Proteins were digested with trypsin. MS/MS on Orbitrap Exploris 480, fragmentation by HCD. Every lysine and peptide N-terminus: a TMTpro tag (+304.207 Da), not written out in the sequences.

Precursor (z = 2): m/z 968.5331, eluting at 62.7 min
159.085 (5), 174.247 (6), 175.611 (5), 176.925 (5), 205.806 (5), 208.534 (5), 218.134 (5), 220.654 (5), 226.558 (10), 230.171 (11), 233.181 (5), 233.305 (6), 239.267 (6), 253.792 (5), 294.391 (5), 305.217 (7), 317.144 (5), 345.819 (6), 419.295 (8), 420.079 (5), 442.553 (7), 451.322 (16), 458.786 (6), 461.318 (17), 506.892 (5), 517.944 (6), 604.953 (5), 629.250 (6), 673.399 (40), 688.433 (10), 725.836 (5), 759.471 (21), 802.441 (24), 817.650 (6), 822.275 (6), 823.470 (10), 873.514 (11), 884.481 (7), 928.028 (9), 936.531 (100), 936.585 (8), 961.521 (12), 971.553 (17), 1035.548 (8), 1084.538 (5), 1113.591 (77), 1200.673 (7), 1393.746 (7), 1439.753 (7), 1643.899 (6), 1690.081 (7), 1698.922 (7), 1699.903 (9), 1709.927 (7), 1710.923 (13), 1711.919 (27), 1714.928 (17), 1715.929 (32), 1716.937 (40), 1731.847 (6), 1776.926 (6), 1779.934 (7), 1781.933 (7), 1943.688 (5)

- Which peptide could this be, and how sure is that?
  RPDEVPDAGPM[Oxidation]K, 0.98

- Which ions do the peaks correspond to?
  y1 451.322
y5 823.470
y7 1035.548
b1 461.318
b3 673.399
b4 802.441
b7 1113.591
y4-CH4SO 688.433
y5-CH4SO 759.471
y7-CH4SO 971.553
b5-NH3 884.481
p-CH4SO++ 936.531
intact tag 305.217

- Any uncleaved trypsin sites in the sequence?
  There are none.

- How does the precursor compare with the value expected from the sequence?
  Expected m/z 968.5263; deviation +7.0 ppm.